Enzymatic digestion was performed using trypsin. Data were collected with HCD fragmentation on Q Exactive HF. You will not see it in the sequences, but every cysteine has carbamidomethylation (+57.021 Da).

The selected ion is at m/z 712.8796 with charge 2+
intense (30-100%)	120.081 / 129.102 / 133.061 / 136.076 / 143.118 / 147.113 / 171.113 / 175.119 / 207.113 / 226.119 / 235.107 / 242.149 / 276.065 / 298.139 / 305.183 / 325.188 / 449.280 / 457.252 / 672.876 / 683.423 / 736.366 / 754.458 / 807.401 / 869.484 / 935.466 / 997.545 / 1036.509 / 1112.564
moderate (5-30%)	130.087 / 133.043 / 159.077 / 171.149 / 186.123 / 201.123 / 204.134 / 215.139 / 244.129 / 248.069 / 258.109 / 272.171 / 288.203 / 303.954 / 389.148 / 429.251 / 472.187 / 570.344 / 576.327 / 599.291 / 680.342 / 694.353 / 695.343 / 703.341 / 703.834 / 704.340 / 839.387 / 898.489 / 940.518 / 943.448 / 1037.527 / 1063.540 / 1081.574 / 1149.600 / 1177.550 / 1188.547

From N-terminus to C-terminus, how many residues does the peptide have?
Length: 15 residues.

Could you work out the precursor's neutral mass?
Subtract 1.00728 from the m/z and multiply the result by 2: 1423.745 Da.

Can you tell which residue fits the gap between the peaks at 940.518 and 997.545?
The gap equals 57.027 and corresponds to glycine (G), which has a residue mass of 57.021.

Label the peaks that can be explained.
y1 175.12
y4 457.25
y5 570.34
y6 683.42
y7 754.46
y8 869.48
y9 940.52
y10 997.55
y11 1112.56
b2 171.11
b3 242.15
a2 143.12
int. AAD 258.11

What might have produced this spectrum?
GIAADGAN[+0.9840]ALLPANR
Estimated probability: 0.99